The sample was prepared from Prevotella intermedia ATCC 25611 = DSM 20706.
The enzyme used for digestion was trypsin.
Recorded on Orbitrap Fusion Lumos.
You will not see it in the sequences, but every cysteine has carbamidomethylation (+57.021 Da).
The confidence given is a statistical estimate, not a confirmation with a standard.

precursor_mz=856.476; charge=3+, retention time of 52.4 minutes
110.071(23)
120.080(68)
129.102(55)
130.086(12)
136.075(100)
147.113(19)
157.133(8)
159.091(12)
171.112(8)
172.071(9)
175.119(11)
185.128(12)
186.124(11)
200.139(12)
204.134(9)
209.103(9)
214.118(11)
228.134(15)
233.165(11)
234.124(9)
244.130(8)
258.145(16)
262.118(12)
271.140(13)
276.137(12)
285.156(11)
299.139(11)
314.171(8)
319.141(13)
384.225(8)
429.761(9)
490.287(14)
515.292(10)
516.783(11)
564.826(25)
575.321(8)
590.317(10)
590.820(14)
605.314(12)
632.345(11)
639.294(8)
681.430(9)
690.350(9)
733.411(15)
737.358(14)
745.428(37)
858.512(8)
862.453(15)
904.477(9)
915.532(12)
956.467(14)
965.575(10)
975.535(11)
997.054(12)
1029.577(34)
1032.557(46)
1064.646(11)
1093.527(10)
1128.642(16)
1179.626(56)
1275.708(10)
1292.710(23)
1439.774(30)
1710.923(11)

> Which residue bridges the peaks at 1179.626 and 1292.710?
Gap of 113.084 observed, consistent with residue mass 113.084 for leucine or isoleucine (L/I).

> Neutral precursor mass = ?
Take the m/z, subtract 1.00728, multiply what remains by 3, and you get 2566.406 Da.

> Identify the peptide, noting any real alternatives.
KM(+15.99)VSLGILGNVFIFGLEKDTLEK
Probability: 99%

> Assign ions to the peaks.
m/z 120.080: immonium F
m/z 129.102: y1-H2O
m/z 130.086: y1-NH3
m/z 147.113: y1
m/z 171.112: int. LG
m/z 172.071: int. GN
m/z 186.124: int. NV-CO
m/z 214.118: int. NV
m/z 244.130: int. KD
m/z 258.145: y2-H2O
m/z 271.140: int. GNV
m/z 276.137: b2
m/z 285.156: int. LGN
m/z 384.225: int. LGNV
m/z 429.761: b8++
m/z 490.287: y4
m/z 515.292: b10++
m/z 516.783: y9++
m/z 564.826: b11++
m/z 575.321: b5
m/z 590.317: y10++
m/z 590.820: y10++ iso1
m/z 605.314: y5
m/z 632.345: b6
m/z 681.430: b7-CH4SO
m/z 733.411: y6
m/z 745.428: b7
m/z 858.512: b8
m/z 862.453: y7
m/z 915.532: b9
m/z 965.575: b10-CH4SO
m/z 975.535: y8
m/z 997.054: y18++
m/z 1029.577: b10
m/z 1032.557: y9
m/z 1064.646: b11-CH4SO
m/z 1128.642: b11
m/z 1179.626: y10
m/z 1275.708: b12
m/z 1292.710: y11
m/z 1439.774: y12

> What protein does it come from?
DUF4359 domain-containing protein (CTM59_11420, A0A0S3UJE2), residues 131 to 153 (shared; other genes: 4).

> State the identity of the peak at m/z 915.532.
The signal at m/z 915.532 is annotated b9: the first 9 residues (KMVSLGILG), charge 1+.

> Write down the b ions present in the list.
b2, b5, b6, b7, b8, b9, b10, b11 and b12.